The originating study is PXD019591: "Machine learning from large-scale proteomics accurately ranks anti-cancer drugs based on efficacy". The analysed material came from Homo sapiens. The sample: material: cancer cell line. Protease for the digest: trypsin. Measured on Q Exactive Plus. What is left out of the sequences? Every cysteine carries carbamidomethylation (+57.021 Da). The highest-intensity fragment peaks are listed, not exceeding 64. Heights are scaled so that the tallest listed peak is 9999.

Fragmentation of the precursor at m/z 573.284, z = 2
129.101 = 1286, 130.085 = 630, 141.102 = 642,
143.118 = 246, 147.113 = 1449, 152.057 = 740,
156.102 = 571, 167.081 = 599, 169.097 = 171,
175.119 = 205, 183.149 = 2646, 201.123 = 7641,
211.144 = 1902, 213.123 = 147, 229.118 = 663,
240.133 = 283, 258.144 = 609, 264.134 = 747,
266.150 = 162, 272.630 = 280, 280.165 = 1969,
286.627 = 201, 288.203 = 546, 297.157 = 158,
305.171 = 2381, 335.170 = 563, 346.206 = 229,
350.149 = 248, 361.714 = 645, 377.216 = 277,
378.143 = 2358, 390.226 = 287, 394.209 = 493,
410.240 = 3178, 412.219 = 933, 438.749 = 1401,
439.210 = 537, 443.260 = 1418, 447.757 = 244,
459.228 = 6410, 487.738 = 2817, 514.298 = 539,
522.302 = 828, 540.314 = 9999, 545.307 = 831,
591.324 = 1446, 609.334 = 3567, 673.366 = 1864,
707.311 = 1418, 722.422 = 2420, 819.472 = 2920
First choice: DIPLS[+79.9663]PPAQK
Est. probability: 0.99
Not ruled out: none close
Mods: phosphorylation on S5 | Elemental formula: C48H81N12O18P | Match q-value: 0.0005 | Protein: Rho GTPase-activating protein 25 (ARHGAP25, P42331)
Ions assigned: 129.10 -> y1-H2O | 130.09 -> y1-NH3 | 141.10 -> int PA-CO | 147.11 -> y1 | 169.10 -> int PA | 183.15 -> int IP-CO | 201.12 -> a2 | 211.14 -> int IP | 229.12 -> b2 | 258.14 -> y2-NH3 | 266.15 -> int PPA | 297.16 -> int PAQ | 305.17 -> y6-H3PO4++ | 346.21 -> y3 | 361.71 -> y7-H3PO4++ | 378.14 -> int PLS[+79.9663] | 394.21 -> int PPAQ | 410.24 -> y8-H3PO4++ | 443.26 -> y4 | 459.23 -> y8++ | 540.31 -> y5 | 609.33 -> y6-H3PO4 | 707.31 -> y6 | 722.42 -> y7-H3PO4 | 819.47 -> y8-H3PO4